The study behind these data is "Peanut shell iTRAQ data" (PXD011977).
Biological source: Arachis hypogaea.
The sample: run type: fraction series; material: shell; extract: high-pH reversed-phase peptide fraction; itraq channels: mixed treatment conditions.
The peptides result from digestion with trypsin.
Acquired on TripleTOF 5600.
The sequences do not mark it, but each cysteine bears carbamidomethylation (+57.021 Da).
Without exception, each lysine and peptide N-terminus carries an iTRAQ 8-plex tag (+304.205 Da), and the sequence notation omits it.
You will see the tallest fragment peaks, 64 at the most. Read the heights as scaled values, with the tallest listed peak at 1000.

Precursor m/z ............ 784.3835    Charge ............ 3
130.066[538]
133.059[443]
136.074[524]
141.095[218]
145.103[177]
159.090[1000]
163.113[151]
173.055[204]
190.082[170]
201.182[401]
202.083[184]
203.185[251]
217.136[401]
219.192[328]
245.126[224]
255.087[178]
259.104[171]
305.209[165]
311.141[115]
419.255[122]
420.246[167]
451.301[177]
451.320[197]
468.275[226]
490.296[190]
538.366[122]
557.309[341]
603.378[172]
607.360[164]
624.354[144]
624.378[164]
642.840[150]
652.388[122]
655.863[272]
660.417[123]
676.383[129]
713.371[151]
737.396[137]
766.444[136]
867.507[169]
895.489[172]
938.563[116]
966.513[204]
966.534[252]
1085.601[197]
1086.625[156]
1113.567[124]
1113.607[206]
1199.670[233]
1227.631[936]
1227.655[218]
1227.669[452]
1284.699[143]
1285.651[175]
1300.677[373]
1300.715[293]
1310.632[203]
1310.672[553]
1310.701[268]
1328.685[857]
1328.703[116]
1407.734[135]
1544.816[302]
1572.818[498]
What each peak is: {"133.06": "y1", "190.08": "y2", "468.28": "b1", "624.38": "b2", "895.49": "b5", "966.53": "b6", "1113.61": "b7", "557.31": "b7(2+)", "1227.63": "b8", "1328.69": "b9", "713.37": "b10(2+)", "1572.82": "b11", "173.06": "y2-NH3", "259.10": "y3-H2O", "607.36": "b2-NH3", "1310.67": "b9-H2O", "1407.73": "b10-H2O", "1085.60": "a7", "1544.82": "a11", "202.08": "internal NS", "245.13": "internal PF", "136.07": "imm. Y", "159.09": "imm. W"}
Top hit: YRPSSAFNTPFWTTNSGN (confidence 99%)
Modified residues: only the fixed ones; Mass error: +0.1 ppm; Intensity explained: 49%; Bond coverage: 11 of 17; Precursor neutral mass: 2350.129 Da; Cleavage: one end was not made by the enzyme; Order not shown by the fragments: P3-S5, W12-S16